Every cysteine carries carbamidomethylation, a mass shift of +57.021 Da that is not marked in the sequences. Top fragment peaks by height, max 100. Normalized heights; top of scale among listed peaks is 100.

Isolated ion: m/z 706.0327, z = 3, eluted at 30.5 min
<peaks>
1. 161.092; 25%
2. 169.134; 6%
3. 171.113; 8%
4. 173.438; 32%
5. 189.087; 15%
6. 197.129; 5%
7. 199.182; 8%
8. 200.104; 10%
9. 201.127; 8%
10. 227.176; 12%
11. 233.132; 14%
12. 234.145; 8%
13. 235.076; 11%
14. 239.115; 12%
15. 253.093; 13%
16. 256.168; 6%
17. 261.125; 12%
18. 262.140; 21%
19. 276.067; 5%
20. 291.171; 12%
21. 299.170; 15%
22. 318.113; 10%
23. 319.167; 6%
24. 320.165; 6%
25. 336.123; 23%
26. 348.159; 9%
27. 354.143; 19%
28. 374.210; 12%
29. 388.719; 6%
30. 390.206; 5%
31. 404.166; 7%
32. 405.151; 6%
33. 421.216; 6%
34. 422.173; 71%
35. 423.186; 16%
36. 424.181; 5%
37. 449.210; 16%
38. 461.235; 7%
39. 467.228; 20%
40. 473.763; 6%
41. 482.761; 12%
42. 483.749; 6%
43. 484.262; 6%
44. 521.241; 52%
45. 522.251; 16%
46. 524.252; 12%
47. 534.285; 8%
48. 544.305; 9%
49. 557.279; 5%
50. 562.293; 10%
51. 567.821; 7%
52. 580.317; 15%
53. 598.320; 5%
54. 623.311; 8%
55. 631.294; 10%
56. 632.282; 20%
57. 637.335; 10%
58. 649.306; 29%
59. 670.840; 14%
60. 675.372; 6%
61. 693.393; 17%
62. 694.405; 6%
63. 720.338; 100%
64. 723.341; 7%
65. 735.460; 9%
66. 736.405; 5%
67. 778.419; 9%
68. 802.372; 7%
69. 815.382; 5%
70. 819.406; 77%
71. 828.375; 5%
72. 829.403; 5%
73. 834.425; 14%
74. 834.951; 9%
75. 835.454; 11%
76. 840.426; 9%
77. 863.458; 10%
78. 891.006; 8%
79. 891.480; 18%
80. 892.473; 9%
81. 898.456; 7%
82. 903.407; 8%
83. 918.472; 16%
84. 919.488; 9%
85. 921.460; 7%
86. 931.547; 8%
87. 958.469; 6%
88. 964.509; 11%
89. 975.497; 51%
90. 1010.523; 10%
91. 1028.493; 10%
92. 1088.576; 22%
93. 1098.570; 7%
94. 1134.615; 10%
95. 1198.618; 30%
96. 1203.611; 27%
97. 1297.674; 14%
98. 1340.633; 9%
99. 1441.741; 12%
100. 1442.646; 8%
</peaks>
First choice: TSM(+15.99)LLITHDLGVVAQVCDK
Match confidence: 99%
PTMs: oxidation on M3
Molecular formula: C90H154N24O30S2
Calculated mass: 2115.0704 Da
Intensity explained: 64%
Bonds covered: 16 of 18
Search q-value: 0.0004
Protein: ABC transporter, ATP-binding protein (oppD2, D5RBV0)
Position in protein: 207-225
Protein's organism: Fusobacterium nucleatum
Fragment matches:
| m/z | ion |
|---|---|
| 720.338 | y6 |
| 819.406 | y7 |
| 422.173 | y3 |
| 521.241 | y4 |
| 975.497 | y9 |
| 1198.618 | b11 |
| 649.306 | y5 |
| 1203.611 | y11 |
| 161.092 | a2 |
| 336.123 | b3 |
| 1088.576 | y10 |
| 262.140 | y2 |
| 632.282 | y5-17 |
| 467.228 | internal ITHD |
| 354.143 | internal THD |
| 449.210 | b4 |
| 918.472 | y8 |
| 299.170 | internal VAQ |
| 189.087 | b2 |
| 670.840 | y12^2 |
| 1297.674 | b12 |
| 253.093 | internal HD |
| 227.176 | internal LL |
| 239.115 | internal TH |
| 374.210 | internal M(+15.99)LL |
| 261.125 | y4^2 |
| 235.076 | internal SM(+15.99) |
| 964.509 | y17^2 |
| 1134.615 | b11-64 |
| 318.113 | b3-18 |
| 1028.493 | b9 |
| 200.104 | internal AQ |
| 631.294 | y5-18 |
| 562.293 | b5 |
| 348.159 | internal SM(+15.99)L |
| 171.113 | internal LG |
| 199.182 | internal LL-28 |
| 404.166 | y3-18 |
| 802.372 | y7-17 |
| 675.372 | b6 |
| 958.469 | y9-17 |
| 405.151 | y3-17 |
| 421.216 | a4 |
| 256.168 | internal GVV |
| 276.067 | internal CD |

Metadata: Sample origin: Fusobacterium nucleatum subsp. nucleatum ATCC 23726. The sample: strain: ATCC 23726. The enzyme used for digestion was trypsin. Spectra from Orbitrap Fusion, fragmentation method HCD.